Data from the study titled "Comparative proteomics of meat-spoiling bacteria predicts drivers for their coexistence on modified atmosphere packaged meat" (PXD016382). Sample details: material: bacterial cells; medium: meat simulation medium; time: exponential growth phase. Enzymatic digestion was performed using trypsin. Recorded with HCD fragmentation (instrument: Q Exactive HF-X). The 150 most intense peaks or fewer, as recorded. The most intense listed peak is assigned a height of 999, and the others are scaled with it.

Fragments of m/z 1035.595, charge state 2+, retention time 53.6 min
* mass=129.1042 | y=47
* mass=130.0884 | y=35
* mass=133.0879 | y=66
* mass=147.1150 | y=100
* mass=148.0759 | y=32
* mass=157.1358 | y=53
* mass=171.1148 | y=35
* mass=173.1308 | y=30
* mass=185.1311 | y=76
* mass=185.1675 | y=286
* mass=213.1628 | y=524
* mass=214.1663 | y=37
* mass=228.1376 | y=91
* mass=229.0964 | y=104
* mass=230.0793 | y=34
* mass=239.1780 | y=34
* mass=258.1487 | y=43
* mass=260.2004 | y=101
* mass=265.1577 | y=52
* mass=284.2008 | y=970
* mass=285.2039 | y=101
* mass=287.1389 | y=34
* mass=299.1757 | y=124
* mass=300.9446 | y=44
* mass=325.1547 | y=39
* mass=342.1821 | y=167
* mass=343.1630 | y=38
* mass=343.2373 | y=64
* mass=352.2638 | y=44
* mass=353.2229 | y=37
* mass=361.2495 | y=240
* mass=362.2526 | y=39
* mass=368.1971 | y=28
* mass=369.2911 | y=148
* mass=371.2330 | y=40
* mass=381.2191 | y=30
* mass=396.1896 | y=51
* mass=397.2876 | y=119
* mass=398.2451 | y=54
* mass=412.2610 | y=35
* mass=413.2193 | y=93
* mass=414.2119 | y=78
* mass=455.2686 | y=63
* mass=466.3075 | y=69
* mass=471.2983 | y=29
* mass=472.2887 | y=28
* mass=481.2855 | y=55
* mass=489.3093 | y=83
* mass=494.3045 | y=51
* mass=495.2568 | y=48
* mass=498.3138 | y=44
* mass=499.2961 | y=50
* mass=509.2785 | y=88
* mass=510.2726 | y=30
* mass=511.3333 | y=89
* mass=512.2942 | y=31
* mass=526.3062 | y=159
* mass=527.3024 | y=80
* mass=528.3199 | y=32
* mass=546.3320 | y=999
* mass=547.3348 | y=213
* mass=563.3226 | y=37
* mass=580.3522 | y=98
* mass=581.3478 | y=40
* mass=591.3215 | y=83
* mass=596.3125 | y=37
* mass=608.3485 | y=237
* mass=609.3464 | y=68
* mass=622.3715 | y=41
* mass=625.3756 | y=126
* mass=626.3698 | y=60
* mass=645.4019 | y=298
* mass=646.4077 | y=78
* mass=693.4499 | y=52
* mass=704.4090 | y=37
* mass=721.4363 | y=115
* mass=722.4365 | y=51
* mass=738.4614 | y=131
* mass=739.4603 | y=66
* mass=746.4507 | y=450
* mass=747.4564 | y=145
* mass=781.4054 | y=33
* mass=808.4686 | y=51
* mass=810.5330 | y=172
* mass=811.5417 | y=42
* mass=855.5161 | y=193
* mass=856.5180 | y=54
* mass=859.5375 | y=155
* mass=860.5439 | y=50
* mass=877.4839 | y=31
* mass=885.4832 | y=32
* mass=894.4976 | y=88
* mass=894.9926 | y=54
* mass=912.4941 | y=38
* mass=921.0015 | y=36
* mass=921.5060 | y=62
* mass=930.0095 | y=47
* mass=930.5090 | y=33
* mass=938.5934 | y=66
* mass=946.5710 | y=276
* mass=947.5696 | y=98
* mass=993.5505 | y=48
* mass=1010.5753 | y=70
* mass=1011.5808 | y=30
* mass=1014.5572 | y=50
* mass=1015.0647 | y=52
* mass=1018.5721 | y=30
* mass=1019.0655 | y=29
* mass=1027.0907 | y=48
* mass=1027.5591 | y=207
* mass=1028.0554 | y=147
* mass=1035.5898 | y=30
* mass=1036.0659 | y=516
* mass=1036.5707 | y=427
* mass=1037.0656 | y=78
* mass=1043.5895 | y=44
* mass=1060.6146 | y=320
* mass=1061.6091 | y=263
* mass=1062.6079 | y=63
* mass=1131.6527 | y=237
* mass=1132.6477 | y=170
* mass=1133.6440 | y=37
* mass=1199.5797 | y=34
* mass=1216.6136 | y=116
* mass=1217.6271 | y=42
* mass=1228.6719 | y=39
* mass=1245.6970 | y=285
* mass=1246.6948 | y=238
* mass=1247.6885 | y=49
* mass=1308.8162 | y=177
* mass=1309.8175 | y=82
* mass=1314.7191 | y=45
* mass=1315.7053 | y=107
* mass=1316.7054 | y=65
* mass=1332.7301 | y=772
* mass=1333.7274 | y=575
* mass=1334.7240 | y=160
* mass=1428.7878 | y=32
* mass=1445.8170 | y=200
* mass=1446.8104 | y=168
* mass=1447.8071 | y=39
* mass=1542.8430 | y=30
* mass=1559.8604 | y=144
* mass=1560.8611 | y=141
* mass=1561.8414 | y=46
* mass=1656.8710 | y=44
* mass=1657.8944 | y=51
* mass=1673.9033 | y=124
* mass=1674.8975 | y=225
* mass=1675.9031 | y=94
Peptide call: LVALNNLSNANSLTVGQTLK
Probability correct: 0.99
Modifications: none | Molecular formula: C89H156N26O30 | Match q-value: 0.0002
What each peak is:
  147.1150 y1
  260.2004 y2
  361.2495 y3
  489.3093 y4
  546.3320 y5
  645.4019 y6
  746.4507 y7
  859.5375 y8
  946.5710 y9
  1060.6146 y10
  1131.6527 y11
  1245.6970 y12
  1332.7301 y13
  1445.8170 y14
  1559.8604 y15
  1673.9033 y16
  213.1628 b2
  284.2008 b3
  397.2876 b4
  511.3333 b5
  625.3756 b6
  738.4614 b7
  1010.5753 b10
  129.1042 y1-H2O
  130.0884 y1-NH3
  343.2373 y3-H2O
  471.2983 y4-H2O
  528.3199 y5-H2O
  1043.5895 y10-NH3
  1228.6719 y12-NH3
  1314.7191 y13-H2O
  1315.7053 y13-NH3
  1428.7878 y14-NH3
  1542.8430 y15-NH3
  1656.8710 y16-NH3
  885.4832 y17-NH3^2+
  921.0015 y18-NH3^2+
  494.3045 b5-NH3
  608.3485 b6-NH3
  721.4363 b7-NH3
  808.4686 b8-NH3
  993.5505 b10-NH3
  185.1675 a2
  369.2911 a4
  1027.0907 p-NH3^2+
  1035.5898 p^2+
  157.1358 int(AL-CO)
  171.1148 int(VA)
  185.1311 int(AL)
  228.1376 int(LN)
  229.0964 int(NN)
  258.1487 int(TVG)
  287.1389 int(GQT)
  299.1757 int(ALN)
  342.1821 int(LNN)
  371.2330 int(LTVG)
  398.2451 int(VALN)
  413.2193 int(ALNN)
  455.2686 int(LNNL)
  214.1663 b2 M+1
  285.2039 b3 M+1
  362.2526 y3 M+1
  547.3348 y5 M+1
  609.3464 b6-NH3 M+1
  646.4077 y6 M+1
  722.4365 b7-NH3 M+1
  739.4603 b7 M+1
  747.4564 y7 M+1
  860.5439 y8 M+1
  921.5060 y18-NH3^2+ M+1
  947.5696 y9 M+1
  1011.5808 b10 M+1
  1061.6091 y10 M+1
  1062.6079 y10 M+2
  1132.6477 y11 M+1
  1133.6440 y11 M+2
  1246.6948 y12 M+1
  1247.6885 y12 M+2
  1316.7054 y13-NH3 M+1
  1333.7274 y13 M+1
  1334.7240 y13 M+2
  1446.8104 y14 M+1
  1447.8071 y14 M+2
  1560.8611 y15 M+1
  1674.8975 y16 M+1
  1675.9031 y16 M+2